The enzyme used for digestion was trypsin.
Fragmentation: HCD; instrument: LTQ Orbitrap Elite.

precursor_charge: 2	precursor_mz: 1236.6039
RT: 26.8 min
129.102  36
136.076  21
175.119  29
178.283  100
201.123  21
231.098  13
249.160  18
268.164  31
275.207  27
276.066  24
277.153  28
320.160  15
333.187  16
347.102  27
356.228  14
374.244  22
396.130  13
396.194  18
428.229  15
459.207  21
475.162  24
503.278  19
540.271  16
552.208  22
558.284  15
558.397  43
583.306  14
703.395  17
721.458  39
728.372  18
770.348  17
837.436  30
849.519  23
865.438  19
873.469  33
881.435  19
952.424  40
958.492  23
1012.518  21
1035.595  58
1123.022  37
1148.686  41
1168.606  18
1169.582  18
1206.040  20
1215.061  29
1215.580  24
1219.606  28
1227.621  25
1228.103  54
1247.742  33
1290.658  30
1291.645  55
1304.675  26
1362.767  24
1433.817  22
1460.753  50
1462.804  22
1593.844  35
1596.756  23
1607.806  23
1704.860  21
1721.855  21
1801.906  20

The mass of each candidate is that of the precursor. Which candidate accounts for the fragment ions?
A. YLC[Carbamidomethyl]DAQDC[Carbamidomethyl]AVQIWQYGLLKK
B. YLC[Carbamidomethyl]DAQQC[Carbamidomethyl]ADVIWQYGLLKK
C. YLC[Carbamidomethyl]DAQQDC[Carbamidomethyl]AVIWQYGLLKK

YLC[Carbamidomethyl]DAQQC[Carbamidomethyl]ADVIWQYGLLKK, candidate B. Looking at matched b and y ions, we get 8 for A, 12 for B and 10 for C.

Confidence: 99%
Matched peaks:
129.102 → y1-H2O
136.076 → immonium Y
249.160 → a2
275.207 → y2
277.153 → b2
347.102 → C[Carbamidomethyl]DA internal
428.229 → IWQ internal
475.162 → C[Carbamidomethyl]DAQ internal
552.208 → b4
558.397 → y5
721.458 → y6
849.519 → y7
1035.595 → y8
1148.686 → y9
1228.103 → p-NH3++
1247.742 → y10
1362.767 → y11
1433.817 → y12
1593.844 → y13
1704.860 → y14-NH3